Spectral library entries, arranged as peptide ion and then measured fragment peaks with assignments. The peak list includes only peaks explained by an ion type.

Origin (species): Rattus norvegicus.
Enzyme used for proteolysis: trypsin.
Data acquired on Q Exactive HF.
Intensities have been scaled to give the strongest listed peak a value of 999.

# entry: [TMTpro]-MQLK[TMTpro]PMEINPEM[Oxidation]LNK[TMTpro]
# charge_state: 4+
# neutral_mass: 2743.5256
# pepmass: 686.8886
m/z, Rel. Int., ion
305.215, 178, whole tag
358.143, 109, int. PME
374.138, 119, int. PEM[Oxidation]
436.255, 62, b1
451.320, 409, y1
565.363, 314, y2
677.399, 69, b3
678.448, 199, y3
761.486, 117, y4-CH4SO
987.581, 85, y6-CH4SO
1051.578, 93, y6
1081.705, 76, a4
1109.700, 999, b4
1337.793, 120, b6
1438.842, 109, a7
1466.836, 547, b7
1579.922, 241, b8
1693.963, 591, b9
Certainty: confident

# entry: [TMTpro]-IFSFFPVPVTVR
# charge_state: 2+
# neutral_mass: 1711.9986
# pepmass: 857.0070
m/z, Rel. Int., ion
120.081, 102, immonium F
158.092, 13, y1-NH3
175.119, 124, y1
274.187, 20, y2
280.166, 23, int. PVT-H2O
298.176, 33, int. PVT
305.214, 117, whole tag
358.209, 29, y3-NH3
375.235, 16, y3
390.304, 144, a1
418.299, 252, b1
554.330, 86, y5-NH3
565.367, 82, b2
571.357, 95, y5
634.389, 19, b3-H2O
652.399, 89, b3
750.451, 31, y7-NH3
767.478, 192, y7
771.473, 46, a4
781.458, 37, b4-H2O
799.468, 146, b4
914.546, 110, y8
918.541, 44, a5
946.536, 219, b5
1043.587, 22, b6
1061.615, 95, y9
1114.663, 24, a7
1142.658, 100, b7
1148.647, 176, y10
1277.706, 15, y11-H2O
1295.716, 460, y11
1713.006, 999, parent
Certainty: confident

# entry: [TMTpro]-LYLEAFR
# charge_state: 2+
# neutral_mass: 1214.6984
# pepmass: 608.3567
m/z, Rel. Int., ion
120.081, 211, immonium F
136.076, 454, immonium Y
158.092, 75, y1-NH3
175.119, 294, y1
305.161, 85, y2-NH3
305.214, 89, whole tag
322.188, 31, y2
376.198, 44, y3-NH3
390.304, 50, a1
393.224, 209, y3
406.198, 38, int. YLE
418.298, 137, b1
581.362, 177, b2
635.353, 51, y5
694.446, 148, b3
798.414, 123, y6
823.489, 226, b4
894.526, 137, b5
1215.707, 999, parent
Certainty: confident

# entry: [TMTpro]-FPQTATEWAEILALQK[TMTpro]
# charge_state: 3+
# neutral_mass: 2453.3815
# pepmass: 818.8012
m/z, Rel. Int., ion
120.081, 100, immonium F
159.092, 422, immonium W
201.087, 48, int. AE
231.098, 24, int. TE
258.124, 59, int. WA
305.214, 57, whole tag
387.167, 137, int. EWA
451.320, 441, y1
452.283, 289, b1
488.214, 24, int. ATEW
561.369, 43, y2-H2O
562.351, 134, y2-NH3
579.378, 398, y2
677.394, 183, b3
692.463, 347, y3
746.472, 24, y4-NH3
760.431, 95, b4-H2O
763.500, 354, y4
778.442, 182, b4
831.468, 160, b5-H2O
849.479, 302, b5
876.583, 178, y5
932.516, 306, b6-H2O
950.526, 270, b6
989.667, 42, y6
1051.575, 36, a7
1061.558, 489, b7-H2O
1079.569, 999, b7
1118.711, 31, y7
1237.653, 46, a8
1247.636, 40, b8-H2O
1265.648, 297, b8
1318.674, 47, b9-H2O
1336.686, 318, b9
1447.718, 36, b10-H2O
1465.729, 214, b10
1578.810, 31, b11
Certainty: confident

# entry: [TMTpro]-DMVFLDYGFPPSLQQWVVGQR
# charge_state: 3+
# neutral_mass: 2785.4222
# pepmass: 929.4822
m/z, Rel. Int., ion
120.081, 534, immonium F
136.076, 307, immonium Y
159.092, 55, immonium W
175.119, 52, y1
305.215, 56, whole tag
360.200, 50, y3
376.187, 42, int. FLD
420.242, 43, b1
459.268, 58, y4
523.286, 33, a2
551.283, 71, b2
558.335, 53, y5
650.350, 284, b3
744.416, 70, y6
797.419, 179, b4
872.476, 55, y7
910.496, 81, b5
1000.534, 69, y8
1025.530, 352, b6
1113.622, 42, y9
1200.654, 73, y10
1245.615, 168, b8
1297.703, 290, y11
1364.688, 57, a9
1392.682, 65, b9
1394.755, 999, y12
Certainty: confident

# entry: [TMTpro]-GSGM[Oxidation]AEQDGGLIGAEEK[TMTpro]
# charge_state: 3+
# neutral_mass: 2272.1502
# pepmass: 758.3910
m/z, Rel. Int., ion
171.113, 40, int. GL
201.087, 68, int. AE
230.077, 42, int. DGG
240.098, 42, int. EQ-H2O
244.093, 52, int. QD
258.108, 37, int. EQ
301.114, 50, int. QDG
305.214, 92, whole tag
358.136, 65, int. QDGG
449.268, 38, b2
451.320, 465, y1
506.289, 91, b3
562.352, 38, y2-H2O
580.362, 295, y2
589.326, 39, b4-CH4SO
653.325, 577, b4
660.363, 48, b5-CH4SO
691.395, 55, y3-H2O
696.366, 34, a5
709.406, 300, y3
724.362, 514, b5
780.443, 199, y4
789.406, 129, b6-CH4SO
819.454, 59, y5-H2O
825.410, 37, a6
837.464, 999, y5
853.404, 692, b6
950.548, 298, y6
981.463, 165, b7
1032.491, 55, b8-CH4SO
1063.637, 53, y7
1078.478, 127, b8-H2O
1089.514, 43, b9-CH4SO
1096.490, 147, b8
1136.489, 37, b9-NH3
1146.534, 155, b10-CH4SO
1153.512, 197, b9
1193.512, 70, b10-NH3
1210.533, 545, b10
1259.619, 60, b11-CH4SO
1295.625, 46, a11
1323.618, 162, b11
Certainty: confident